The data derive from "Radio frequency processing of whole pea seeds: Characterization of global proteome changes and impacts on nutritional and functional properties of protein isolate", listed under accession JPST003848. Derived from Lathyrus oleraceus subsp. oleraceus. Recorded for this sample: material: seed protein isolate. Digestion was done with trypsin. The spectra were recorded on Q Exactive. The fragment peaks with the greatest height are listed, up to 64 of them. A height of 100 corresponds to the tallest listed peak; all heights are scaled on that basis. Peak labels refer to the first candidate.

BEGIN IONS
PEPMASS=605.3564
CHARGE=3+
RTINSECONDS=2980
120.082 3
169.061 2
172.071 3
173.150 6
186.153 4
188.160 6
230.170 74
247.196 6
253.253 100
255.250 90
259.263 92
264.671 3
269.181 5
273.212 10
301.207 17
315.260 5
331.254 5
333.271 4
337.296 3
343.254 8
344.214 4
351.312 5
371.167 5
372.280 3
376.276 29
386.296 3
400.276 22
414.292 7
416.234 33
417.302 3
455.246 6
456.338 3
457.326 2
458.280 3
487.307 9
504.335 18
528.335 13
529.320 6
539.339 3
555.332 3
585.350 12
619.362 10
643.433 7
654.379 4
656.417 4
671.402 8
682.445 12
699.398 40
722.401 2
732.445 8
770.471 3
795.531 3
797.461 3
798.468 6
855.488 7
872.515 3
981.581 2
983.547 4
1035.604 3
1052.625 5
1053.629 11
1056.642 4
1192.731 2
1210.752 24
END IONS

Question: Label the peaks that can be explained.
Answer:
376.276: y1
504.335: y2
619.362: y3
732.445: y4
301.207: b1
400.276: b2
528.335: b3
585.350: b4
699.398: b5
798.468: b6
855.488: b7
983.547: b8
487.307: y2-17
273.212: a1
372.280: a2
671.402: a5
770.471: a6
230.170: whole tag

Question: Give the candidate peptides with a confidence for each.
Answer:
1. [TMT6plex]-AVQGNVGQVLDQK[TMT6plex], probability 0.99

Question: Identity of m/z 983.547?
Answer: The ion b8 gives the peak at m/z 983.547; it corresponds to the first 8 residues (AVQGNVGQ), charge 1+.

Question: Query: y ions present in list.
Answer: y1, y2, y3 and y4.